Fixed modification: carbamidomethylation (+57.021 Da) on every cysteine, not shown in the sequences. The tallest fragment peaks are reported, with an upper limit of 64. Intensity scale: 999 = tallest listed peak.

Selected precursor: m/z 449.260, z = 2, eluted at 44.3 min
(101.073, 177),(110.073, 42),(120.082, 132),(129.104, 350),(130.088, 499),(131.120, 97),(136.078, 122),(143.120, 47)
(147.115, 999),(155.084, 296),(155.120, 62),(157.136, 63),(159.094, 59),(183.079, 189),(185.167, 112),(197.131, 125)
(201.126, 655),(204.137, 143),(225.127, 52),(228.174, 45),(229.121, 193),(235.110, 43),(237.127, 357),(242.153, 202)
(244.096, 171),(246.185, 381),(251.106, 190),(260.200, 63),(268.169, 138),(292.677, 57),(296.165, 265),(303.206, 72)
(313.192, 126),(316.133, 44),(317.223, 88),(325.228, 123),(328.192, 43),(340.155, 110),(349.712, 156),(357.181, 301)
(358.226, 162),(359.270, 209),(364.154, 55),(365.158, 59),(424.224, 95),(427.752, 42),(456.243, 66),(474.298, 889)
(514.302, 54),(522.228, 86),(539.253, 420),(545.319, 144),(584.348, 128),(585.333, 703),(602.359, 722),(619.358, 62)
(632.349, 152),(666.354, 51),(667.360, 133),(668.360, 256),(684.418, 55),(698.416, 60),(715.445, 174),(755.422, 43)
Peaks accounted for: 147.115 (y1), 246.185 (y2), 359.270 (y3), 474.298 (y4), 602.359 (y5), 715.445 (y6), 358.226 (y6++), 183.079 (b2), 296.165 (b3), 424.224 (b4), 539.253 (b5), 129.104 (y1-H2O), 130.088 (y1-NH3), 228.174 (y2-H2O), 584.348 (y5-H2O), 585.333 (y5-NH3), 292.677 (y5-H2O++), 698.416 (y6-NH3), 349.712 (y6-NH3++), 522.228 (b5-NH3), 155.084 (a2), 268.169 (a3), 201.126 (internal DL-CO), 229.121 (internal DL), 242.153 (internal LQ), 244.096 (internal QD), 313.192 (internal ALQ), 328.192 (internal DLV), 357.181 (internal LQD), 101.073 (immonium Q)
Match: (-18.01)-EALQDLVK (confidence 75%) or another sequence or form (confidence 25%)
Observed mass: 896.505 Da

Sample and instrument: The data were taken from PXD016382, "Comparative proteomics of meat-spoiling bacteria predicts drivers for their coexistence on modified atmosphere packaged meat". Sample details: material: bacterial cells; medium: meat simulation medium; time: exponential growth phase. The protease used was trypsin. Mass spectrometer: Q Exactive HF-X. Fragmentation method: HCD.